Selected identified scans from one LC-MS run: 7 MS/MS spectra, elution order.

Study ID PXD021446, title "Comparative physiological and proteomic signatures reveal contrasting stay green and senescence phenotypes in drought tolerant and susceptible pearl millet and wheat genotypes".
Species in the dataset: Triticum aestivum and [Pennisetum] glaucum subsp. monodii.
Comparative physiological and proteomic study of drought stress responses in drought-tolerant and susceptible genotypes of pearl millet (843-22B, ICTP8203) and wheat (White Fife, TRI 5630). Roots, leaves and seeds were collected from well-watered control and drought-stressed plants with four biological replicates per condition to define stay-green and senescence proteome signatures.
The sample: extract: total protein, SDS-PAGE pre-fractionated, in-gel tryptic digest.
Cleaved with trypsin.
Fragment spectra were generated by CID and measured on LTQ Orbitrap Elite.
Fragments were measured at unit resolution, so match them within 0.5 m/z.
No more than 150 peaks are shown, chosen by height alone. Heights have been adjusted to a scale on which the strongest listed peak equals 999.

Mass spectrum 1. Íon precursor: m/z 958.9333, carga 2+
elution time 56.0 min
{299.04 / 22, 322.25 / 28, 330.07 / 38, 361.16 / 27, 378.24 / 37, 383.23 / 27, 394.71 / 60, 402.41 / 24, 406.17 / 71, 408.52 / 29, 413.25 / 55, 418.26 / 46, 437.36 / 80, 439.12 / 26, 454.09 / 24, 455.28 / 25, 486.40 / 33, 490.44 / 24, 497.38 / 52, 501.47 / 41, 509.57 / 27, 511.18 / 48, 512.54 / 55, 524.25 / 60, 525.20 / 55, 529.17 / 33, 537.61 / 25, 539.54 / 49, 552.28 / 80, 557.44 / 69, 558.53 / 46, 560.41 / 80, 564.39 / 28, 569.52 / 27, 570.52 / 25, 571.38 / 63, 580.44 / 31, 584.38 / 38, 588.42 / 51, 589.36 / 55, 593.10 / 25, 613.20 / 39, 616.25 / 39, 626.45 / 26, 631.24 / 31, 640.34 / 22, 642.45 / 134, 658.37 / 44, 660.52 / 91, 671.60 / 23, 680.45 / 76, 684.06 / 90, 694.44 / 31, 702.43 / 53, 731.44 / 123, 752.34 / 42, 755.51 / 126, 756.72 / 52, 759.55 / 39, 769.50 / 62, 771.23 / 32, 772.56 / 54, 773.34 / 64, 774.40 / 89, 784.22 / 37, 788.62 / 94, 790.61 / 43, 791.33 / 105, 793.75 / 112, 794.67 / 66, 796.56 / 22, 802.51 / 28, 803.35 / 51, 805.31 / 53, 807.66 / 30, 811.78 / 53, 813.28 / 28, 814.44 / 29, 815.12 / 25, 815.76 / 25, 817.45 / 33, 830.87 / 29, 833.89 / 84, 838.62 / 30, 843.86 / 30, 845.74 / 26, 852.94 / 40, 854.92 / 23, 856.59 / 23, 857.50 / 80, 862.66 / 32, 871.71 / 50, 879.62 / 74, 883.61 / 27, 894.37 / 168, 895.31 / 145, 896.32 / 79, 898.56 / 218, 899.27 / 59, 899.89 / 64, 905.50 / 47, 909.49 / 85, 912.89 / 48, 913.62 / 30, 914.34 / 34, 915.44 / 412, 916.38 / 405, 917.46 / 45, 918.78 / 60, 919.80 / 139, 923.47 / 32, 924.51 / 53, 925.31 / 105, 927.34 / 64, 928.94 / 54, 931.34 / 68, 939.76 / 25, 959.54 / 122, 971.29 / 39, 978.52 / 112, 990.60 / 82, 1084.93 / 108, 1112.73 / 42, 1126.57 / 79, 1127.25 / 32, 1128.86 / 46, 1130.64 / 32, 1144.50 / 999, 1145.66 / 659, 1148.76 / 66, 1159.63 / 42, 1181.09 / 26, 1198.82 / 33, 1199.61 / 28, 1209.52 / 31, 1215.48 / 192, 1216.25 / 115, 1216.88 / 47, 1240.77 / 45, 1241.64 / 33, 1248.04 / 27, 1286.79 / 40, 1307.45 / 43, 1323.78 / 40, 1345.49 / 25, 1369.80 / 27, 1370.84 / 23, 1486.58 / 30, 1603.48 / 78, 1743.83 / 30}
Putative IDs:
1. ITDDDAAAPGAADSNNGSVR (0.90)
Modifications: none
Formula: C75H121N25O34
Precursor mass error: +0.7 ppm
Intensity explained: 26%
Neutral mass: 1915.852 Da
Residues whose order the peaks leave open: I1-D3, P9-G10, A11-N16, S18-R20
Fragment ions: 330.07: b_3, 361.16: y_3, 418.26: y_4, 560.41: b_5, 613.20: b_6-H2O, 631.24: b_6, 684.06: b_7-H2O, 755.51: b_8-H2O, 773.34: b_8, 909.49: b_10-H2O, 927.34: b_10, 990.60: y_10, 1126.57: y_12-H2O, 1144.50: y_12, 1145.66: y_12 13C, 1215.48: y_13

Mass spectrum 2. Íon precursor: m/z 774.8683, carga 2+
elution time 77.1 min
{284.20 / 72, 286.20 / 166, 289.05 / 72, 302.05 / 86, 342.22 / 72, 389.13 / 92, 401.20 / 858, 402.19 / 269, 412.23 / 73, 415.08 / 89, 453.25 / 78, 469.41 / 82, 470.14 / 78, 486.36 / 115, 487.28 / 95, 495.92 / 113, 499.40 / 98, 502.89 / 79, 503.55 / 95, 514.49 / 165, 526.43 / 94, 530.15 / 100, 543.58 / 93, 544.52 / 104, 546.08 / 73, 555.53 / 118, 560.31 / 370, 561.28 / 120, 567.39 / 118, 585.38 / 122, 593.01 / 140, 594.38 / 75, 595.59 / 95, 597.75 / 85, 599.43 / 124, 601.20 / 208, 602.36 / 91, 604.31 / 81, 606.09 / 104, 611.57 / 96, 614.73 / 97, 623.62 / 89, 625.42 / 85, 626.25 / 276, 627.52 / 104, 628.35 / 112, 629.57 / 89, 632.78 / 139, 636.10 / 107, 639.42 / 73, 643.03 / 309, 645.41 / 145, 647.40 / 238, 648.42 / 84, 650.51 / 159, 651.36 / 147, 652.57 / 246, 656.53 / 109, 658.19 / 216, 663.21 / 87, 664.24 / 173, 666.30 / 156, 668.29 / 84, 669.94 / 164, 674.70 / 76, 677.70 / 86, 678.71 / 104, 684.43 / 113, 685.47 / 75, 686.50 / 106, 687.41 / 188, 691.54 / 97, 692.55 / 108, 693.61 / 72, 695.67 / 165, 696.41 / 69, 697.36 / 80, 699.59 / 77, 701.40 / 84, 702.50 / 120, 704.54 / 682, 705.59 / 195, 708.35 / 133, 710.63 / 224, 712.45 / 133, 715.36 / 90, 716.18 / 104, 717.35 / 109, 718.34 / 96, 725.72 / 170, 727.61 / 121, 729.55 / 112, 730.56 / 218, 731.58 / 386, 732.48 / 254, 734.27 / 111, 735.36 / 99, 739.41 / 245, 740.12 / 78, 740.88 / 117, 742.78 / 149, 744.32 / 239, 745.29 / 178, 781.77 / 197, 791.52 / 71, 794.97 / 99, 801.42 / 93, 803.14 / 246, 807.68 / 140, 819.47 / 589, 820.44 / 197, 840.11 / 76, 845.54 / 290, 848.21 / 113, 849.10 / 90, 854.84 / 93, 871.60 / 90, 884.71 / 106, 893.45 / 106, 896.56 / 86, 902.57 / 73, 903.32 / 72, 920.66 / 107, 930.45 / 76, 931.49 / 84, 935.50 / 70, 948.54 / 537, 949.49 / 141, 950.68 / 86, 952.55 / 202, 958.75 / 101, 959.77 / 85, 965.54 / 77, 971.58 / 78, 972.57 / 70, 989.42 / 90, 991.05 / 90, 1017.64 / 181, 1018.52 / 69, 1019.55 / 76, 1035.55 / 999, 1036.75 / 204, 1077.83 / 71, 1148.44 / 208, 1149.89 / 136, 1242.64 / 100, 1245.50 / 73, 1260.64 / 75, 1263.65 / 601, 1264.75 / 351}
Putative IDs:
1. VWDISEDGSGTLNR (0.99)
Modifications: none
Formula: C65H101N19O25
Precursor mass error: +0.3 ppm
Intensity explained: 36%
Neutral mass: 1547.722 Da
Residues whose order the peaks leave open: V1-W2, T11-L12, N13-R14
Fragment ions: 286.20: b_2, 289.05: y_2, 401.20: b_3, 486.36: a_4 or y_4-NH3, 503.55: y_4, 514.49: b_4, 560.31: y_5, 561.28: y_5 13C, 601.20: b_5, 602.36: b_5 13C, 647.40: y_6, 648.42: y_6 13C, 702.50: a_6, 704.54: y_7, 705.59: y_7 13C, 712.45: b_6-H2O, 730.56: b_6, 819.47: y_8, 820.44: y_8 13C, 845.54: b_7, 902.57: b_8, 930.45: y_9-H2O, 948.54: y_9, 949.49: y_9 13C, 971.58: b_9-H2O, 989.42: b_9, 1035.55: y_10, 1242.64: b_12-H2O, 1245.50: y_12-H2O, 1260.64: b_12, 1263.65: y_12, 1264.75: y_12 13C

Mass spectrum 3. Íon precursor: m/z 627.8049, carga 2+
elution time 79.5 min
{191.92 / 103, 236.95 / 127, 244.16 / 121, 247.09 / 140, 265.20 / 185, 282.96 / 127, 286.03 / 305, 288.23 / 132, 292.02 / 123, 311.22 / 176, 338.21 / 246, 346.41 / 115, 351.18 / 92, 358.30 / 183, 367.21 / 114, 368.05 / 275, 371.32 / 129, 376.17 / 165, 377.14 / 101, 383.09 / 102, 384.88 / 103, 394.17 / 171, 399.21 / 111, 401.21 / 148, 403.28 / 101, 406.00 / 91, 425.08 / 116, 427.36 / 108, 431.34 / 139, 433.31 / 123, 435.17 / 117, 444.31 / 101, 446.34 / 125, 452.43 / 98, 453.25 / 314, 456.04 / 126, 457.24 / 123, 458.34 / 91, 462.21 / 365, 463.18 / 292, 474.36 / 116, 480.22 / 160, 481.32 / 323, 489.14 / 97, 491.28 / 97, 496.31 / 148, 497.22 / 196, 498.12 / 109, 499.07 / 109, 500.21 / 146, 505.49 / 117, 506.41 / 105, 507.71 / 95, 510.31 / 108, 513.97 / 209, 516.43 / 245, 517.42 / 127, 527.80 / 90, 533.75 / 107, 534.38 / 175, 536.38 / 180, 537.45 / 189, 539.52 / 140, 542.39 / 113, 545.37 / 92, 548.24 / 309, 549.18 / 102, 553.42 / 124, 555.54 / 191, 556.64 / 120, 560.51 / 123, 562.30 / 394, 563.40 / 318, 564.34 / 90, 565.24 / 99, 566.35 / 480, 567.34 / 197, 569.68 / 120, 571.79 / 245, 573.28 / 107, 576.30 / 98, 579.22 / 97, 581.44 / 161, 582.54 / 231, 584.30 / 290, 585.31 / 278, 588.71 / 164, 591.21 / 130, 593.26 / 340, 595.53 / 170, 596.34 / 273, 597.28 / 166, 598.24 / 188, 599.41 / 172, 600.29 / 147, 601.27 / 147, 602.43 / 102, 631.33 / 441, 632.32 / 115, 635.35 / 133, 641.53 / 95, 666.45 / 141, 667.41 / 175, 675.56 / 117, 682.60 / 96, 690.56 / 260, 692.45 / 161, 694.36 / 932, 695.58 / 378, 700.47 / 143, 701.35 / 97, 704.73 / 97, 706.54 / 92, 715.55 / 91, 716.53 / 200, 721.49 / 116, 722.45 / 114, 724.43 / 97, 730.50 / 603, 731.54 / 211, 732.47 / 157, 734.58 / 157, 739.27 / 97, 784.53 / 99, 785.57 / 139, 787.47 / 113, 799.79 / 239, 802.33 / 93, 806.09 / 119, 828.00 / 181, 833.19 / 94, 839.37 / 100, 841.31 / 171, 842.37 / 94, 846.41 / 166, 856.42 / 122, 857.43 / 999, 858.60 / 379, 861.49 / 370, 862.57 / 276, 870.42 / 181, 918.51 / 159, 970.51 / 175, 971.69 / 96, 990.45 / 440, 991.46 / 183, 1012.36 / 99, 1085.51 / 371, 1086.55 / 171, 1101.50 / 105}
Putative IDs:
1. YTEMVDDIIR (0.90)
Modifications: none
Formula: C54H87N13O19S
Precursor mass error: -0.7 ppm
Intensity explained: 14%
Neutral mass: 1253.595 Da
Residues whose order the peaks leave open: Y1-T2, I9-R10
Fragment ions: 247.09: b_2-H2O, 265.20: b_2, 288.23: y_2, 376.17: b_3-H2O, 394.17: b_3, 401.21: y_3, 497.22: a_4, 516.43: y_4, 631.33: y_5, 632.32: y_5 13C, 730.50: y_6, 731.54: y_6 13C, 739.27: b_6, 861.49: y_7, 990.45: y_8, 991.46: y_8 13C

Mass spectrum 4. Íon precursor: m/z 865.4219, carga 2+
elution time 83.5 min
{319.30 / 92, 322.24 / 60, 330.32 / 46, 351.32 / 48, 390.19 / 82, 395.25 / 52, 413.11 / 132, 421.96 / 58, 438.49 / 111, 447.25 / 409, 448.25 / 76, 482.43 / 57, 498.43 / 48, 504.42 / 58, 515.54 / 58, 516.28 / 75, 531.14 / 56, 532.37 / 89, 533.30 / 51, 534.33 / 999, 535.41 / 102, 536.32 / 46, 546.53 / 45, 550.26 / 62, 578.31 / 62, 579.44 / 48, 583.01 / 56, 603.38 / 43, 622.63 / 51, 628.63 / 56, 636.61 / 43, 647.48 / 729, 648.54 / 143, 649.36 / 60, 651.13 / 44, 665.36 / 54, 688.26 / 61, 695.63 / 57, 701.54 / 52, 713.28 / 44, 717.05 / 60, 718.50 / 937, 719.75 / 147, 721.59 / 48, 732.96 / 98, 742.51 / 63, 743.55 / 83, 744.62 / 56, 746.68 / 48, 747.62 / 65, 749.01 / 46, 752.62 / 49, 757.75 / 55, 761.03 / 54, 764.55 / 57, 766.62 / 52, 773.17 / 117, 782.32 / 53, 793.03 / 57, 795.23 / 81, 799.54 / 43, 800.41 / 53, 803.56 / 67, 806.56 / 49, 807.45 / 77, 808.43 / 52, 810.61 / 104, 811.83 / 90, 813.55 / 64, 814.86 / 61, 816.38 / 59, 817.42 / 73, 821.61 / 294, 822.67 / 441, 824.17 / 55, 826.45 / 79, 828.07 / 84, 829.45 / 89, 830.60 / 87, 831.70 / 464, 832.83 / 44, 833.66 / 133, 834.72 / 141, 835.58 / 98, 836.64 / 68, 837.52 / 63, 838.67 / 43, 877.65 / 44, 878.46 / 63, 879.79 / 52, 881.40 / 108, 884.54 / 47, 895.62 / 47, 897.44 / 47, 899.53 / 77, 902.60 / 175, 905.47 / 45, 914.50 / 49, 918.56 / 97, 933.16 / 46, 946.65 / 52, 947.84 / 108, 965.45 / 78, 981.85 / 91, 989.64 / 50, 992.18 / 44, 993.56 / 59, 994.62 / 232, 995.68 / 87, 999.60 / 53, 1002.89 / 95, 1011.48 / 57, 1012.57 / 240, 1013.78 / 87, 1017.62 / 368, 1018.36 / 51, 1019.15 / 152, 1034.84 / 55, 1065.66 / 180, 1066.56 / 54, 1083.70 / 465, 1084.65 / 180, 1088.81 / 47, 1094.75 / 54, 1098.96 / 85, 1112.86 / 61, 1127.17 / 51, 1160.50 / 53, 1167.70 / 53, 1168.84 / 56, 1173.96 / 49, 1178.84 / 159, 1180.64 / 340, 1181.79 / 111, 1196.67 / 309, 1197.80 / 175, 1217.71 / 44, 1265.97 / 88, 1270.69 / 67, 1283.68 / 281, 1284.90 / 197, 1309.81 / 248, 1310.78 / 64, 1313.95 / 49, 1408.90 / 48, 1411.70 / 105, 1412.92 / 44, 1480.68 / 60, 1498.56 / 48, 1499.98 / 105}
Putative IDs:
1. SYAVEYDALAISGASGR (0.99)
Modifications: none
Formula: C75H116N20O27
Precursor mass error: -1.5 ppm
Intensity explained: 50%
Neutral mass: 1728.829 Da
Residues whose order the peaks leave open: S1-A3, S15-R17
Fragment ions: 319.30: y_3, 322.24: b_3, 390.19: y_4, 447.25: y_5, 448.25: y_5 13C, 532.37: b_5-H2O, 534.33: y_6, 535.41: y_6 13C, 550.26: b_5, 647.48: y_7, 648.54: y_7 13C, 718.50: y_8, 800.41: a_7, 813.55: y_9-H2O, 831.70: y_9, 832.83: y_9 13C, 881.40: b_8-H2O, 884.54: y_10-H2O, 899.53: b_8, 902.60: y_10, 994.62: b_9-H2O, 995.68: b_9-H2O 13C, 999.60: y_11-H2O, 1012.57: b_9, 1017.62: y_11, 1065.66: b_10-H2O, 1066.56: b_10-H2O 13C, 1083.70: b_10, 1084.65: b_10 13C, 1180.64: y_12, 1181.79: y_12 13C, 1196.67: b_11, 1197.80: b_11 13C, 1283.68: b_12, 1309.81: y_13, 1310.78: y_13 13C, 1411.70: b_14

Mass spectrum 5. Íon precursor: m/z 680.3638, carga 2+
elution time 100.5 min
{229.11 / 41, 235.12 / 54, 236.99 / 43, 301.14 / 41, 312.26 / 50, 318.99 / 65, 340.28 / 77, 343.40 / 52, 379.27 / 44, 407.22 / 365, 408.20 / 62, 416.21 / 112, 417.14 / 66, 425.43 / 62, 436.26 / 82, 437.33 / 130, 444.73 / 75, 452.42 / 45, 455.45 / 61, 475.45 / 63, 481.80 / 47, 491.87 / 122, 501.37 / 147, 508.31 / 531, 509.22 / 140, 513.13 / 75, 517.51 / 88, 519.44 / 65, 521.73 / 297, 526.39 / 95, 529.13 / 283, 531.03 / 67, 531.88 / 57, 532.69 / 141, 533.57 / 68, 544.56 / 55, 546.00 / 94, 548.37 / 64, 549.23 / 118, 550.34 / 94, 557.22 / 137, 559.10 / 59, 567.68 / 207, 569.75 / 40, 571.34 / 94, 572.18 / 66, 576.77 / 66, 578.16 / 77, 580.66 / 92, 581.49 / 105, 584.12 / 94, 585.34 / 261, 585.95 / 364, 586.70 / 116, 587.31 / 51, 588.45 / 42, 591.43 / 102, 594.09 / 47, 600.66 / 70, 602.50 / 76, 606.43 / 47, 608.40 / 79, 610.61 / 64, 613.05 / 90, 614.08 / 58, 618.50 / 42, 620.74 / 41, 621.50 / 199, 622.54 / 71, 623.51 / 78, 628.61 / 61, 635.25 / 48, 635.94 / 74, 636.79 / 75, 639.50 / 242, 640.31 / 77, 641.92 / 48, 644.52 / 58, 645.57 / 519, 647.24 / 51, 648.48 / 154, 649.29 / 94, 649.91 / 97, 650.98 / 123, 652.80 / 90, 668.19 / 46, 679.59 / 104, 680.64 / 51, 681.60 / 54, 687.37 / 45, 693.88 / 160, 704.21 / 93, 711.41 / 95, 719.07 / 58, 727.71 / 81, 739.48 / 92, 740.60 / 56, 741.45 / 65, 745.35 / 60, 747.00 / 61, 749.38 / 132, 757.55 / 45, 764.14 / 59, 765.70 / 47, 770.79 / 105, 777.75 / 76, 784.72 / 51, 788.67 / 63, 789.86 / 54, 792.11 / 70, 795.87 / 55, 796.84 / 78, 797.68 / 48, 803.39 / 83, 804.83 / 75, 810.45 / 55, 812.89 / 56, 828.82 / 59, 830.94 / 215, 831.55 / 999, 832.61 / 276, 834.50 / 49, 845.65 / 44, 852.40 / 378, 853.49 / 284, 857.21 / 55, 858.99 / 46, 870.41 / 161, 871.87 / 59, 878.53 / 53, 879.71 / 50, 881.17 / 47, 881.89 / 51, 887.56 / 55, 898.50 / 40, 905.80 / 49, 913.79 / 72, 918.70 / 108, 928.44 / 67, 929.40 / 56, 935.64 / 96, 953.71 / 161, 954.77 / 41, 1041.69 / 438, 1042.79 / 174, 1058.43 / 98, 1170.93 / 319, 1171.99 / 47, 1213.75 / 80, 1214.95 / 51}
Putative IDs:
1. (+42.01)-M(+15.99)EPIPLLTPYK (0.99)
Modifications: acetylation on the N-terminus and oxidation on M1
Formula: C64H102N12O18S
Precursor mass error: -1.9 ppm
Intensity explained: 35%
Neutral mass: 1358.713 Da
Residues whose order the peaks leave open: P5-L6, P9-Y10
Fragment ions: 301.14: b_2-H2O, 407.22: y_3, 408.20: y_3 13C, 416.21: b_3, 501.37: a_4, 508.31: y_4, 509.22: y_4 13C, 529.13: b_4, 585.95: y_10^2, 608.40: b_5-H2O, 621.50: y_5, 622.54: y_5 13C, 739.48: b_6, 740.60: b_6 13C, 831.55: y_7, 832.61: y_7 13C, 834.50: b_7-H2O, 852.40: b_7, 935.64: b_8-H2O, 953.71: b_8, 954.77: b_8 13C, 1041.69: y_9, 1042.79: y_9 13C, 1170.93: y_10, 1171.99: y_10 13C, 1213.75: b_10, 1214.95: b_10 13C

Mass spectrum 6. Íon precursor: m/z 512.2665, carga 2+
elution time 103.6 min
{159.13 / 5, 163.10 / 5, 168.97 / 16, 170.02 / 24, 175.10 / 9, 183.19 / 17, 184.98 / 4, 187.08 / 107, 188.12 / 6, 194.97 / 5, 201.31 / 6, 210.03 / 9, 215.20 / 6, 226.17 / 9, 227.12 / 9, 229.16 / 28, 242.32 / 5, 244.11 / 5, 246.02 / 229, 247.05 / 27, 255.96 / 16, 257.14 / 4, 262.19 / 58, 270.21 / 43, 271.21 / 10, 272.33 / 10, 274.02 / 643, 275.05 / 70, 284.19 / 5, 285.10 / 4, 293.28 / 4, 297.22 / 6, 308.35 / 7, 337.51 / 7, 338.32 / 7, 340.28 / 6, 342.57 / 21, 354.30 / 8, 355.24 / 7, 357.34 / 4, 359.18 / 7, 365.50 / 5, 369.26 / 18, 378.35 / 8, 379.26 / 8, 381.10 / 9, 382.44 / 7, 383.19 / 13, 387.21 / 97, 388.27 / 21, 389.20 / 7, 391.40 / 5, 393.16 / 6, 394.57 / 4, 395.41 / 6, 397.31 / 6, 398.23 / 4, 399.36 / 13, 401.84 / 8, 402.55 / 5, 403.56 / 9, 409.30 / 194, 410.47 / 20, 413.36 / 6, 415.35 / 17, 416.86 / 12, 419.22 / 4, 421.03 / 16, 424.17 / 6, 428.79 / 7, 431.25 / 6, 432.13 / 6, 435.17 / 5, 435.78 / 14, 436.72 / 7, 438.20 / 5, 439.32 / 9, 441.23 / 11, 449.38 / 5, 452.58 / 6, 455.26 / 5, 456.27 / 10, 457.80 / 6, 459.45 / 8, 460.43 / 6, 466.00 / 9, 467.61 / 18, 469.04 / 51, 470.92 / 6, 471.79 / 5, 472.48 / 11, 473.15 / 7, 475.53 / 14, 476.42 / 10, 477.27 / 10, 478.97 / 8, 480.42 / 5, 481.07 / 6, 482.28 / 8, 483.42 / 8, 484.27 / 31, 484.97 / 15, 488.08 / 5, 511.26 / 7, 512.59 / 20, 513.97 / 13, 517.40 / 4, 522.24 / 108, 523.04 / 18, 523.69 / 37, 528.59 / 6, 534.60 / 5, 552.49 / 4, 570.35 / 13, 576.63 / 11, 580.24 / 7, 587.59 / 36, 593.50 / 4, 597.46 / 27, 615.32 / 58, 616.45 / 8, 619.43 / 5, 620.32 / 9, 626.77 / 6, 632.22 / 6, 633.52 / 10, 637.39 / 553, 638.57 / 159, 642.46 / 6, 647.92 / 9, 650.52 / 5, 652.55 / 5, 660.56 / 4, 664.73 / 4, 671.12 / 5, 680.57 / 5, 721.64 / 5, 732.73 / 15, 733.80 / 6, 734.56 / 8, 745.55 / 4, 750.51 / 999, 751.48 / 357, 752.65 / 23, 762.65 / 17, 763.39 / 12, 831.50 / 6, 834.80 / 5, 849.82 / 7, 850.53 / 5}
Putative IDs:
1. SWLDLFSR (0.99)
Modifications: none
Formula: C48H70N12O13
Precursor mass error: -0.1 ppm
Intensity explained: 72%
Neutral mass: 1022.518 Da
Residues whose order the peaks leave open: S7-R8
Fragment ions: 246.02: a_2, 262.19: y_2, 274.02: b_2, 387.21: b_3, 388.27: b_3 13C, 409.30: y_3, 410.47: y_3 13C, 469.04: y_7^2, 484.27: b_4-H2O, 522.24: y_4, 597.46: b_5-H2O, 615.32: b_5, 616.45: b_5 13C, 637.39: y_5, 638.57: y_5 13C, 750.51: y_6, 751.48: y_6 13C

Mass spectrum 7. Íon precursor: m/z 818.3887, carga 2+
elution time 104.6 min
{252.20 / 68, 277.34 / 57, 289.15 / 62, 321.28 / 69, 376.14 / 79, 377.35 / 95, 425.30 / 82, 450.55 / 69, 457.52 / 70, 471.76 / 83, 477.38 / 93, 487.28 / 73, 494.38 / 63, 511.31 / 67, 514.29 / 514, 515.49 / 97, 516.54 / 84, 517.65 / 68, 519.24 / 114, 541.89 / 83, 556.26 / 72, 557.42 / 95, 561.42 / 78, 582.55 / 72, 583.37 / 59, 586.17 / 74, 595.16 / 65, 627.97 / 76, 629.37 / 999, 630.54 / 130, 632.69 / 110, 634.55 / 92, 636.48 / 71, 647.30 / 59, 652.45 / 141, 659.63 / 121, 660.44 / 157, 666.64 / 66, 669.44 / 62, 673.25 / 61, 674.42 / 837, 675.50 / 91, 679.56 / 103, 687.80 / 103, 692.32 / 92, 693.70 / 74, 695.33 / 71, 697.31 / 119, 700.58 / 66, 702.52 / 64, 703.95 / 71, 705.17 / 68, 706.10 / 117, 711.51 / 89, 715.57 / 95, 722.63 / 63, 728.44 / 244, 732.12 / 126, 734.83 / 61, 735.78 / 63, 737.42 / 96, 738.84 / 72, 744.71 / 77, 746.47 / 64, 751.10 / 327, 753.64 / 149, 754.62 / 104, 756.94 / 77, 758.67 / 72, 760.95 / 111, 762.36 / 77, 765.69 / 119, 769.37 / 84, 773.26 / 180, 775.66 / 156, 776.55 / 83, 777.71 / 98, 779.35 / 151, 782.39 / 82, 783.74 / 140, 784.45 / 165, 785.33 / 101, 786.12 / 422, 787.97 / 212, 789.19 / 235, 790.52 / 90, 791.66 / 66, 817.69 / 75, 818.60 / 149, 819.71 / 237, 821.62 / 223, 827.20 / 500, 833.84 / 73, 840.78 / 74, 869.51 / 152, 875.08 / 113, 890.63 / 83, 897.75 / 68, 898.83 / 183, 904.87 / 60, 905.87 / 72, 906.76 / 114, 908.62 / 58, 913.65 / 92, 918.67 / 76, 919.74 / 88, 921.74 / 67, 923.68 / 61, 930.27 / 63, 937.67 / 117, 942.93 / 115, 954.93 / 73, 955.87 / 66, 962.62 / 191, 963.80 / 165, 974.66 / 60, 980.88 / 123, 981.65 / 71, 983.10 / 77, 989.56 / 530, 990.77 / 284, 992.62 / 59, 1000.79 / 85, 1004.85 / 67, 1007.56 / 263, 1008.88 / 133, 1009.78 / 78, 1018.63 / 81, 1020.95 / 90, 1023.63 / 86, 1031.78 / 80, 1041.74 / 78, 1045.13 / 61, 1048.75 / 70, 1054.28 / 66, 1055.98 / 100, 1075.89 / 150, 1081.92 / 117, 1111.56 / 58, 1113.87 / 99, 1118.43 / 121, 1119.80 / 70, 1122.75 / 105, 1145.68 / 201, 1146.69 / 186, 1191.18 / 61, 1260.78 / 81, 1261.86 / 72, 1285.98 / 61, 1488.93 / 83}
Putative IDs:
1. (+42.01)-M(+15.99)DAGQLFSVDPLER (0.99)
Modifications: acetylation on the N-terminus and oxidation on M1
Formula: C70H110N18O25S
Precursor mass error: +1.1 ppm
Intensity explained: 26%
Neutral mass: 1634.763 Da
Residues whose order the peaks leave open: M1-A3, G4-Q5, P11-R14
Fragment ions: 376.14: b_3, 514.29: y_4, 515.49: y_4 13C, 561.42: b_5, 629.37: y_5, 630.54: y_5 13C, 674.42: b_6, 675.50: b_6 13C, 711.51: y_6-NH3, 728.44: y_6, 821.62: b_7, 908.62: b_8, 962.62: y_8, 989.56: b_9-H2O, 1007.56: b_9, 1122.75: b_10, 1260.78: y_11, 1261.86: y_11 13C